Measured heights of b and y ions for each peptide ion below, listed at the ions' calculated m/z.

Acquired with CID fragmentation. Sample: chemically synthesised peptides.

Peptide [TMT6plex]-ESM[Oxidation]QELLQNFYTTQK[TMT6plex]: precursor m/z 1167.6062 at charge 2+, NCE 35
pic 359.213 intensité 13 b1
pic 376.276 intensité 26 y1
pic 446.245 intensité 10 b2
pic 504.334 intensité 26 y2
pic 593.280 intensité 8 b3
pic 605.382 intensité 41 y3
pic 629.835 intensité 8 y8++
pic 706.430 intensité 59 y4
pic 721.339 intensité 8 b4
pic 850.381 intensité 38 b5
pic 869.493 intensité 69 y5
pic 871.470 intensité 8 y12++
pic 944.987 intensité 5 y13++
pic 963.465 intensité 49 b6
pic 1016.561 intensité 54 y6
pic 1076.550 intensité 54 b7
pic 1130.604 intensité 100 y7
pic 1204.608 intensité 36 b8
pic 1258.663 intensité 92 y8
pic 1318.651 intensité 23 b9
pic 1371.747 intensité 77 y9
pic 1465.719 intensité 26 b10
pic 1484.831 intensité 54 y10
pic 1613.874 intensité 18 y11
pic 1628.783 intensité 15 b11
pic 1729.830 intensité 13 b12
pic 1741.932 intensité 13 y12
pic 1830.878 intensité 3 b13
pic 1888.968 intensité 3 y13
pic 1958.937 intensité 8 b14
pic 1976.000 intensité 8 y14

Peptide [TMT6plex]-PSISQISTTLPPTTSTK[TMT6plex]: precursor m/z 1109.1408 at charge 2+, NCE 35
pic 376.276 intensité 2 y1
pic 414.255 intensité 2 b2
pic 477.323 intensité 2 y2
pic 527.339 intensité 4 b3
pic 564.355 intensité 3 y3
pic 614.371 intensité 3 b4
pic 665.403 intensité 3 y4
pic 742.430 intensité 13 b5
pic 766.451 intensité 3 y5
pic 855.514 intensité 16 b6
pic 863.504 intensité 6 y6
pic 942.546 intensité 12 b7
pic 960.556 intensité 100 y7
pic 1043.593 intensité 6 b8
pic 1073.640 intensité 10 y8
pic 1144.641 intensité 14 b9
pic 1174.688 intensité 6 y9
pic 1257.725 intensité 29 b10
pic 1275.736 intensité 5 y10
pic 1354.778 intensité 1 b11
pic 1362.768 intensité 14 y11
pic 1475.852 intensité 4 y12
pic 1603.910 intensité 1 y13
pic 1690.943 intensité 4 y14

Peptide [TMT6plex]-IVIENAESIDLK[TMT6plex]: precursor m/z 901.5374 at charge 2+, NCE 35
pic 343.254 intensité 31 b1
pic 376.276 intensité 20 y1
pic 442.323 intensité 41 b2
pic 489.360 intensité 100 y2
pic 555.407 intensité 26 b3
pic 604.387 intensité 26 y3
pic 684.449 intensité 35 b4
pic 717.471 intensité 9 y4
pic 798.492 intensité 23 b5
pic 804.503 intensité 32 y5
pic 869.529 intensité 28 b6
pic 933.545 intensité 15 y6
pic 998.572 intensité 30 b7
pic 1004.583 intensité 18 y7
pic 1085.604 intensité 11 b8
pic 1118.625 intensité 27 y8
pic 1198.688 intensité 5 b9
pic 1247.668 intensité 26 y9
pic 1313.715 intensité 60 b10
pic 1360.752 intensité 23 y10
pic 1426.799 intensité 7 b11
pic 1459.821 intensité 24 y11

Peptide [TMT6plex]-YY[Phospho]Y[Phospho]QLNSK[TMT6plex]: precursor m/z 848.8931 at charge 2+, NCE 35
pic 376.276 intensité 59 y1
pic 393.234 intensité 38 b1
pic 409.750 intensité 1 y5++
pic 463.308 intensité 97 y2
pic 531.265 intensité 2 y6++
pic 577.351 intensité 79 y3
pic 636.263 intensité 25 b2
pic 652.780 intensité 2 y7++
pic 690.435 intensité 52 y4
pic 818.493 intensité 38 y5
pic 879.293 intensité 17 b3
pic 1007.351 intensité 57 b4
pic 1061.523 intensité 21 y6
pic 1120.436 intensité 77 b5
pic 1234.478 intensité 100 b6
pic 1304.553 intensité 50 y7
pic 1321.510 intensité 19 b7

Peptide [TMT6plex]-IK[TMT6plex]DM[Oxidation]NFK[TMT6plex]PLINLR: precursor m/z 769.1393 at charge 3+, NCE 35
pic 408.273 intensité 50 b3++
pic 725.467 intensité 50 y6
pic 745.939 intensité 75 y10++
pic 815.539 intensité 100 b3
pic 1066.149 intensité 25 b12++

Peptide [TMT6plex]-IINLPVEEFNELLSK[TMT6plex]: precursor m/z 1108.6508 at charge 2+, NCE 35
pic 343.254 intensité 11 b1
pic 376.276 intensité 20 y1
pic 456.338 intensité 25 b2
pic 463.308 intensité 15 y2
pic 570.381 intensité 62 b3
pic 576.392 intensité 14 y3
pic 604.840 intensité 2 y8++
pic 683.465 intensité 60 b4
pic 689.476 intensité 13 y4
pic 767.422 intensité 4 y11++
pic 780.518 intensité 4 b5
pic 818.518 intensité 7 y5
pic 823.964 intensité 3 y12++
pic 879.586 intensité 13 b6
pic 880.985 intensité 4 y13++
pic 932.561 intensité 12 y6
pic 1008.629 intensité 19 b7
pic 1079.630 intensité 23 y7
pic 1137.672 intensité 13 b8
pic 1208.672 intensité 16 y8
pic 1284.740 intensité 5 b9
pic 1337.715 intensité 11 y9
pic 1398.783 intensité 2 b10
pic 1436.783 intensité 5 y10
pic 1527.826 intensité 8 b11
pic 1533.836 intensité 100 y11
pic 1640.910 intensité 6 b12
pic 1646.920 intensité 14 y12
pic 1753.994 intensité 11 b13
pic 1760.963 intensité 16 y13
pic 1841.026 intensité 4 b14
pic 1874.047 intensité 12 y14